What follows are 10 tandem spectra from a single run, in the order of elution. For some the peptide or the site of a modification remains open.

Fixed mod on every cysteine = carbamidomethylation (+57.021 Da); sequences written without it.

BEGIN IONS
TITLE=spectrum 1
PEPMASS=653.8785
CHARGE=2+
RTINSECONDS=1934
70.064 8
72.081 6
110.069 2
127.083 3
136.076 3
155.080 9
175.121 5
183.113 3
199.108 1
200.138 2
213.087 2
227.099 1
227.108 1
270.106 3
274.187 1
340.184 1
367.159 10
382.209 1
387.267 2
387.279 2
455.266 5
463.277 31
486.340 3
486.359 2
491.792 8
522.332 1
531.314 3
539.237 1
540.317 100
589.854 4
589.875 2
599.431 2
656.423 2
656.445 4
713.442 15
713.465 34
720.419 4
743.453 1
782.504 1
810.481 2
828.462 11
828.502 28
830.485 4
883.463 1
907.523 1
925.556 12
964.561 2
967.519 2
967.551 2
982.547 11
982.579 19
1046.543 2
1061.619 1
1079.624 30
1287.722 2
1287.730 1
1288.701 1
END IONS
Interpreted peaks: -
What it could be: unknown

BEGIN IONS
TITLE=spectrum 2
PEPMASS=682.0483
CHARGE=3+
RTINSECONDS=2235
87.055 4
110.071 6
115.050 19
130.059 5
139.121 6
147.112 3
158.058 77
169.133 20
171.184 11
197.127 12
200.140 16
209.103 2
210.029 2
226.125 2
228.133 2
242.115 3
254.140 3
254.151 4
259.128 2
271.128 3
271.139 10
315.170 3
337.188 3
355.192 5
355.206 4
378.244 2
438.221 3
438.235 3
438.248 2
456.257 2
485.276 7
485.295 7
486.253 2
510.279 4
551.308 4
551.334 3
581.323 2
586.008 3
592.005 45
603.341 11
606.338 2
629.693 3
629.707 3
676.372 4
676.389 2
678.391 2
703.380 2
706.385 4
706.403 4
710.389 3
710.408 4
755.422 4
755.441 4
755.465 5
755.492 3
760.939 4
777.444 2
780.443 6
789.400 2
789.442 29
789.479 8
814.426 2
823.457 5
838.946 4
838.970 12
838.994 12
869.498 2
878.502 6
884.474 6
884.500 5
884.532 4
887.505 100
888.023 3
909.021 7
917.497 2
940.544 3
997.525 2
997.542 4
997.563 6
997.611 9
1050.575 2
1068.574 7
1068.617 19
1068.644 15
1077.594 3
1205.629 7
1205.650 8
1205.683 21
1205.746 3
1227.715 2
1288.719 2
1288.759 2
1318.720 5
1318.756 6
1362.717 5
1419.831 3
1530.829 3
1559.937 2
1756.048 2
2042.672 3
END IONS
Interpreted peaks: -
What it could be: unknown

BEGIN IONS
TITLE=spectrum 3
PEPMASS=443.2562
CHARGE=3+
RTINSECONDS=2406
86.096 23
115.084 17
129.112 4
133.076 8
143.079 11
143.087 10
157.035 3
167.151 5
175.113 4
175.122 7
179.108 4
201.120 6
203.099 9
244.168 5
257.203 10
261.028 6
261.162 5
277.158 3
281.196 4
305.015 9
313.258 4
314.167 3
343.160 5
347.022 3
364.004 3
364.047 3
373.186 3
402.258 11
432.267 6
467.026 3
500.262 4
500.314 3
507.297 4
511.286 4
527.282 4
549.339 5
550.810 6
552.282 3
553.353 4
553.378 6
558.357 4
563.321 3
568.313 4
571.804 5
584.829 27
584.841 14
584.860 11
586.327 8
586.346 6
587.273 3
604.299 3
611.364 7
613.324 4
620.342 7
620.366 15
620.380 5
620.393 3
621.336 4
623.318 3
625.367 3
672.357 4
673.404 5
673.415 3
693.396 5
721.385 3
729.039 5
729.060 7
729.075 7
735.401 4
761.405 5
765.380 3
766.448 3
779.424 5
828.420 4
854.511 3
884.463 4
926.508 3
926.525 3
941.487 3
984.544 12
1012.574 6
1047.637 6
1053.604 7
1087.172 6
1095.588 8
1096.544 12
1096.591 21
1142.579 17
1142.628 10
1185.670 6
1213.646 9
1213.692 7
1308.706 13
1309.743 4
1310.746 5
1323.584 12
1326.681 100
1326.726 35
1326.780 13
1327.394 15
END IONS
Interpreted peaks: -
What it could be: no reliable match

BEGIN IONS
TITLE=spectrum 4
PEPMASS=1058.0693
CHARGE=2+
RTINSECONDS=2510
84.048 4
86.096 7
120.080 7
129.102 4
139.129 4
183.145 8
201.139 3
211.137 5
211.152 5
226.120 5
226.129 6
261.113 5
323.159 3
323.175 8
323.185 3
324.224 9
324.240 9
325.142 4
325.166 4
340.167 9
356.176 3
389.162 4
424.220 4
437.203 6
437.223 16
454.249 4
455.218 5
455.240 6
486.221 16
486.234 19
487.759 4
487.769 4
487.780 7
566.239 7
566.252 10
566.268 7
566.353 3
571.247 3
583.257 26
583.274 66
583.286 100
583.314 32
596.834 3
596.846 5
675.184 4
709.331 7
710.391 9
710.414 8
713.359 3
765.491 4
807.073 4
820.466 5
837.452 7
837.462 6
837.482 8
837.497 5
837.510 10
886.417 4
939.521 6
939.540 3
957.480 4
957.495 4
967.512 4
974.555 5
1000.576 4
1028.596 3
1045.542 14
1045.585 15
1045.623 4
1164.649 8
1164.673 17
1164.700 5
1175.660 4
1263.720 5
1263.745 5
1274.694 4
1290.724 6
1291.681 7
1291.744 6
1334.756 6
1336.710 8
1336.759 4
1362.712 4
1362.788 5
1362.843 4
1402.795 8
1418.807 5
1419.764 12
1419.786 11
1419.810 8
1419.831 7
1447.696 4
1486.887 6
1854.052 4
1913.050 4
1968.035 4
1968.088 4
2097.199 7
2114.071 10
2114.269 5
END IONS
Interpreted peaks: -
What it could be: unidentified

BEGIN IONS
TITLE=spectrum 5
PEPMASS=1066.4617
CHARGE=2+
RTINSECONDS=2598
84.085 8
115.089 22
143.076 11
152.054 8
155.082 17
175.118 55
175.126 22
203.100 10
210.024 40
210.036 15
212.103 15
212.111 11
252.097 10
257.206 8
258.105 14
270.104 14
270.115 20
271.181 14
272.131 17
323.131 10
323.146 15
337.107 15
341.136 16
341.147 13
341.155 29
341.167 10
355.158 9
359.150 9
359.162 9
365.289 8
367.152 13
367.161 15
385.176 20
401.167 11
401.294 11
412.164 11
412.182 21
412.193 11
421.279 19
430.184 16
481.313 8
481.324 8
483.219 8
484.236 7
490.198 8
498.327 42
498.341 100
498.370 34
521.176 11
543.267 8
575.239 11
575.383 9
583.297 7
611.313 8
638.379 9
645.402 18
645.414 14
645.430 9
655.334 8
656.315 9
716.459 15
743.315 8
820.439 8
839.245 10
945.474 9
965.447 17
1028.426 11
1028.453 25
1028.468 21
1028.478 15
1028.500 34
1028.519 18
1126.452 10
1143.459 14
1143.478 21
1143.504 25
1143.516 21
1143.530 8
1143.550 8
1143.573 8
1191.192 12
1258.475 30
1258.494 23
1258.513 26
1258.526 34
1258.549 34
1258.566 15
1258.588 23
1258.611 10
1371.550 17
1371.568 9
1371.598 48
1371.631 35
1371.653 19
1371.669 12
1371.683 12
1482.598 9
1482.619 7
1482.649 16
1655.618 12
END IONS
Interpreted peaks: -
What it could be: not identified

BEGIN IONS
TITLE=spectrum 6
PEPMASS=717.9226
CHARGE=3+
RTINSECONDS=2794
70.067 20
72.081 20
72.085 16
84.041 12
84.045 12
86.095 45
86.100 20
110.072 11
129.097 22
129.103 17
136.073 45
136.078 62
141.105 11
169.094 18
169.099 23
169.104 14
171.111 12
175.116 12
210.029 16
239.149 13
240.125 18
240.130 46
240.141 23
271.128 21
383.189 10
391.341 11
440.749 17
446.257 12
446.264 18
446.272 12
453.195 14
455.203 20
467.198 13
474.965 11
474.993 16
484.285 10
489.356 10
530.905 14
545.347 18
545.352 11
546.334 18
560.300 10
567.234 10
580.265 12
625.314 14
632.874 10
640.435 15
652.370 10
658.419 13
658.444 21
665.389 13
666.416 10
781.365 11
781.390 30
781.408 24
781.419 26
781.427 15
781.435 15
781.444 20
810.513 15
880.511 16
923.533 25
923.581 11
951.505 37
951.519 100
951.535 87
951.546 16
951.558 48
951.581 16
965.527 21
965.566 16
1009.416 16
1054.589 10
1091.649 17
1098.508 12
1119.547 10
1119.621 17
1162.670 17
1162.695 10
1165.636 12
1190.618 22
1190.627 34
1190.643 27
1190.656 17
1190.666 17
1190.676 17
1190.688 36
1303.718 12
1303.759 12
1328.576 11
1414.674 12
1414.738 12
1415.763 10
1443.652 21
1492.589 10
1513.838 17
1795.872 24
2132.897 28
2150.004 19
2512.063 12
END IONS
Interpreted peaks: -
What it could be: none found

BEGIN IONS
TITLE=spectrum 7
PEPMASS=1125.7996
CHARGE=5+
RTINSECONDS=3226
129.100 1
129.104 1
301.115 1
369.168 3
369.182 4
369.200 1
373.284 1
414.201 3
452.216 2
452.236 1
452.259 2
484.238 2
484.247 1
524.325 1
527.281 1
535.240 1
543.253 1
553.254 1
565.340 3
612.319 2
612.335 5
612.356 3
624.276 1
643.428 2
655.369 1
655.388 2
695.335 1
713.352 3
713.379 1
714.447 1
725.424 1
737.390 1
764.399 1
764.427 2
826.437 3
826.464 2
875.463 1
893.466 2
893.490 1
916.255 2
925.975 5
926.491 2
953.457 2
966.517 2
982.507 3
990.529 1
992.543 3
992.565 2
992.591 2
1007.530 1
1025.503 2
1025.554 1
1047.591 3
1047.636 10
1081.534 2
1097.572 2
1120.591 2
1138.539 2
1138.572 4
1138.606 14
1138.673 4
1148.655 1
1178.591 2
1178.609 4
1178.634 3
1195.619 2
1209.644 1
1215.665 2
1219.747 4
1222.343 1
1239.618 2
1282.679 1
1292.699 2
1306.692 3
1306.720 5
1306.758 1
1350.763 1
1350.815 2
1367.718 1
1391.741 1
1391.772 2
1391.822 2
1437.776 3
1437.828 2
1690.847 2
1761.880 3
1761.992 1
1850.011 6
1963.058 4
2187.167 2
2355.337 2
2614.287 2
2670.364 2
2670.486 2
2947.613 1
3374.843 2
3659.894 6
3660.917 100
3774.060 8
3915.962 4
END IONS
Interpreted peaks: -
What it could be: unknown

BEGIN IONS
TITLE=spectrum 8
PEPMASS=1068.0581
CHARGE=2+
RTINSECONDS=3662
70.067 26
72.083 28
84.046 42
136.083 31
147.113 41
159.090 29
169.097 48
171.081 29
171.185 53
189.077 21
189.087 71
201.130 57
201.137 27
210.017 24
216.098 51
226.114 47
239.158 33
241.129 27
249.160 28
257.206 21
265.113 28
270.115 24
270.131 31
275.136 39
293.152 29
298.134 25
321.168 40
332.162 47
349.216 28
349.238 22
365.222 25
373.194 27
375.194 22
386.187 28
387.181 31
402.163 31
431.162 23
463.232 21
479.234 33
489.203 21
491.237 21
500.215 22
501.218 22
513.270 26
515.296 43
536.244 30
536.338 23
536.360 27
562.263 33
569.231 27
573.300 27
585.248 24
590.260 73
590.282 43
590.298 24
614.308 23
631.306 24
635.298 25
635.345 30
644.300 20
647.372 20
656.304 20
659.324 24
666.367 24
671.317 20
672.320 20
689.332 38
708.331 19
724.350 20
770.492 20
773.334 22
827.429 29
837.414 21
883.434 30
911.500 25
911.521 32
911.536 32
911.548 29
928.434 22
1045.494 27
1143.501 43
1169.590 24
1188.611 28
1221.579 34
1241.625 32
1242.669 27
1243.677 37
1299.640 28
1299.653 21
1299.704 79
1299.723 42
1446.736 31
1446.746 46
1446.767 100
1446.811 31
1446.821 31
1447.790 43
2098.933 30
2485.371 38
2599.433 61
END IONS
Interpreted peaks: -
What it could be: unassigned

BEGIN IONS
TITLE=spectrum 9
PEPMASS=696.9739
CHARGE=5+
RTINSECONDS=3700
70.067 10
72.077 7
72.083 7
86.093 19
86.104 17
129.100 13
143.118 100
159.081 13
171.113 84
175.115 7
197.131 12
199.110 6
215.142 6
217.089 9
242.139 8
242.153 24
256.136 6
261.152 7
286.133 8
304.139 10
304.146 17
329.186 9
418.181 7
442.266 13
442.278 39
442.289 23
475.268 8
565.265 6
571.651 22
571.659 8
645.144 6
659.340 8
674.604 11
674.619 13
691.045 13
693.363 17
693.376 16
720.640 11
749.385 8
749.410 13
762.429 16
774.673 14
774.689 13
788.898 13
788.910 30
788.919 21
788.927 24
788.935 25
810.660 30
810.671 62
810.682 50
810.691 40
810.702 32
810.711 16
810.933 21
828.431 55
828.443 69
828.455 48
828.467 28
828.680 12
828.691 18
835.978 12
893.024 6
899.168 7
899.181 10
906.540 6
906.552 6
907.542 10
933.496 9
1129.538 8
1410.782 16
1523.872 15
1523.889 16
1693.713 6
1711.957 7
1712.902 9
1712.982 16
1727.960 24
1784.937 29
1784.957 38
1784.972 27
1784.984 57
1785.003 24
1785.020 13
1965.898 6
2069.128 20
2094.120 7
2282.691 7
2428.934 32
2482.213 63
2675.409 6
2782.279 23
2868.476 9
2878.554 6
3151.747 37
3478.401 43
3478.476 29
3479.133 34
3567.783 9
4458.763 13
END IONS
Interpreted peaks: -
What it could be: no peptide assigned

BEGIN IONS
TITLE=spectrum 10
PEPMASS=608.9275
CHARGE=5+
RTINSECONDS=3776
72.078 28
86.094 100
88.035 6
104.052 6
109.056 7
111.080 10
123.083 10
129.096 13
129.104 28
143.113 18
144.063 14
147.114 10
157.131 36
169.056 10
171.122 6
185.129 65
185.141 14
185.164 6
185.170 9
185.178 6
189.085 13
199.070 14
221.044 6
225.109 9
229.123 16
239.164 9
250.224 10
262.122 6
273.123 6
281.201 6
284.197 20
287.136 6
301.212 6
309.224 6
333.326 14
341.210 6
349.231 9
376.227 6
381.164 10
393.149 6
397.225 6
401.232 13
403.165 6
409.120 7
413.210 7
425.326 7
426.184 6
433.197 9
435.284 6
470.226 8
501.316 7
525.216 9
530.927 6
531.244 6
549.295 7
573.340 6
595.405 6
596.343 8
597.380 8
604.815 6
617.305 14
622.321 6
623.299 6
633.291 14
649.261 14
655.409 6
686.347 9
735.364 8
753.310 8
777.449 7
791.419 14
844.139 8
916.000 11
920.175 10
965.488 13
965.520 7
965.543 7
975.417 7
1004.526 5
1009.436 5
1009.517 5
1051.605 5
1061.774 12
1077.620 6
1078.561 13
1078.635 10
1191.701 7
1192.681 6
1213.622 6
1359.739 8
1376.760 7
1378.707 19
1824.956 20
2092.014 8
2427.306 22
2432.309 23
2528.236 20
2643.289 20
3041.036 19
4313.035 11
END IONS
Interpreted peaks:
- imm(V), 72.078
- imm(L/I), 86.094
- y1-18, 129.104
- y1, 147.114
- a2, 157.131
- b2, 185.129
- b3, 284.197
- y11^2+, 596.343
- b18^3+, 617.305
- b28^3+, 965.488
- y9, 965.520
- y13-17, 1359.739
- y13, 1376.760
What it could be: {"IAVLDTGTDSTHPDLKGQILAEKNFSAAK": "60%"}

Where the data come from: Taxonomy: Streptomyces globisporus. Digestion protease: trypsin. Acquisition was done on TripleTOF 5600.